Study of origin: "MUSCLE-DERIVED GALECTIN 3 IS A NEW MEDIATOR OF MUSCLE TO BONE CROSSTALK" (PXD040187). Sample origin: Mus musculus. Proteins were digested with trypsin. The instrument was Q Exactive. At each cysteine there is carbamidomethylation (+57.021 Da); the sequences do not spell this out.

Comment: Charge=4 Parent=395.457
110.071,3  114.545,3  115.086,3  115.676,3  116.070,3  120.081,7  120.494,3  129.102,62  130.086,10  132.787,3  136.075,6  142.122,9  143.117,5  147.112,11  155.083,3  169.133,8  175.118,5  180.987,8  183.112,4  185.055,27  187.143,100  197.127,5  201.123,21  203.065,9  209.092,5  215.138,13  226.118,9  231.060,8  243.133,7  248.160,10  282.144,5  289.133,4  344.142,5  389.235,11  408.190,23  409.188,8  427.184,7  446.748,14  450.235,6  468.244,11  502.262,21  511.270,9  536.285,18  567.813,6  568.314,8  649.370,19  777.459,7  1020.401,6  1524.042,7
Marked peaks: y1 = 147.112, y2 = 248.160, y3 = 408.190, y4 = 536.285, y5 = 649.370, y6 = 777.459, y6++ = 389.235, y7++ = 446.748, y8++ = 511.270, y9++ = 567.813, b2 = 215.138, y1-H2O = 129.102, y1-NH3 = 130.086, y2-NH3++ = 116.070, y8-H2O++ = 502.262, b2-H2O = 197.127, b4-H2O = 427.184, a2 = 187.143, DD-CO internal = 203.065, DD internal = 231.060, LE internal = 243.133, KC internal = 289.133, IDD internal = 344.142, y9++ isotope = 568.314
Candidate sequences:
1) TIDDLEDKLKCTK (99%)
Elemental formula: C66H115N17O25S; Monoisotopic mass: 1577.7971 Da; Explained intensity: 69%; Bond coverage: 10 of 12